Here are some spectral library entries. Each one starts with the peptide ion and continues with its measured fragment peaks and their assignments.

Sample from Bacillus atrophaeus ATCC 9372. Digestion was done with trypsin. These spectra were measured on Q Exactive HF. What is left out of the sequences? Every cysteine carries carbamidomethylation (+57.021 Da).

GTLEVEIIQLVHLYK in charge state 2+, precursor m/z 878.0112
129.102	165	y1-H2O
130.086	104	y1-NH3
136.075	105	Imm-Y
147.112	165	y1
159.076	77	b2
201.124	127	EV-CO internal
214.118	96	?
215.139	160	TL internal
229.118	169	EV internal
242.150	82	IQ internal
243.133	496	LE internal
245.128	113	?
251.150	165	HL internal
254.150	718	b3-H2O
255.150	121	?
272.172	255	?
288.119	88	?
300.169	111	?
310.176	269	y2
342.203	196	LEV internal
350.217	91	LVH internal
351.165	82	?
369.176	127	?
373.208	149	a4
383.192	215	b4-H2O
401.203	409	b4
414.213	75	HLY internal
423.259	177	y3
455.252	90	?
471.246	134	LEVE internal
472.271	90	?
482.259	184	b5-H2O
500.274	167	b5
530.244	76	?
560.318	748	y4
591.363	142	?
611.306	204	b6-H2O
629.314	218	b6
659.387	280	y5
704.448	240	?
724.389	138	b7-H2O
742.402	222	b7
772.472	289	y6
817.525	108	?
833.481	111	?
867.506	84	?
883.510	222	y7-NH3
900.530	400	y7
932.548	80	?
946.569	169	?
1013.614	790	y8
1045.629	103	?
1098.605	441	?
1100.591	75	?
1109.626	106	?
1126.697	641	y9
1226.659	86	?
1237.705	96	?
1255.739	999	y10
1319.723	133	?
1320.192	163	?
1354.815	486	y11
1483.866	128	?
1484.821	103	?
How sure: strong

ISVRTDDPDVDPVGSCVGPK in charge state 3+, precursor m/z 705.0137
147.112	77	y1
159.076	83	?
169.133	345	PV-CO internal
173.128	51	a2
185.092	168	DP-CO internal
187.144	111	?
197.128	140	PV internal
201.124	73	b2
213.086	198	DP internal
233.131	74	?
242.112	53	?
244.165	70	y2
248.161	57	?
260.124	76	?
301.186	152	y3
312.155	63	PDV internal
325.149	47	?
327.166	70	?
343.160	94	?
412.178	80	?
427.183	172	DPDV internal
430.191	58	?
450.733	601	y9(2+)
456.293	50	b4
473.271	839	?
500.240	208	b9(2+)
559.250	55	?
560.285	56	y5
586.357	165	?
587.280	49	?
629.302	56	y6-H2O
647.315	127	y6
672.366	118	b6
674.306	73	?
678.845	55	?
687.324	52	?
687.844	70	?
696.856	66	?
715.402	143	?
769.390	54	?
787.393	904	b7
789.390	49	?
799.356	91	?
803.406	413	y8
816.445	385	?
865.421	75	?
886.391	147	?
900.458	999	y9
953.499	55	?
963.510	346	?
978.496	65	?
999.473	882	b9
1013.451	58	?
1015.491	257	y10
1049.570	104	?
1050.548	352	?
1098.537	141	b10
1100.492	103	?
1116.577	64	?
1148.602	56	?
1151.587	127	?
1193.617	59	?
1195.580	49	?
1213.566	690	b11
How sure: very strong

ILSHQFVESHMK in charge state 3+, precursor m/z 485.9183
110.071	553	Imm-H
120.080	305	Imm-F
129.102	859	y1-H2O
130.086	239	y1-NH3
136.075	225	?
139.707	168	?
147.112	409	y1
157.083	178	?
175.119	318	?
185.165	169	?
199.180	807	a2
203.771	161	?
225.097	999	SH internal
235.140	170	?
296.934	182	?
303.476	203	?
353.154	225	SHQ internal
476.200	682	?
480.244	330	precursor-NH3(3+)
502.245	281	y4
571.777	404	y9(2+)
572.271	206	?
598.263	192	?
613.292	269	?
615.288	317	y10(2+)
631.282	320	y5
671.831	195	y11(2+)
672.320	246	?
711.415	197	?
728.342	222	?
877.413	404	y7
1005.474	326	y8
How sure: very strong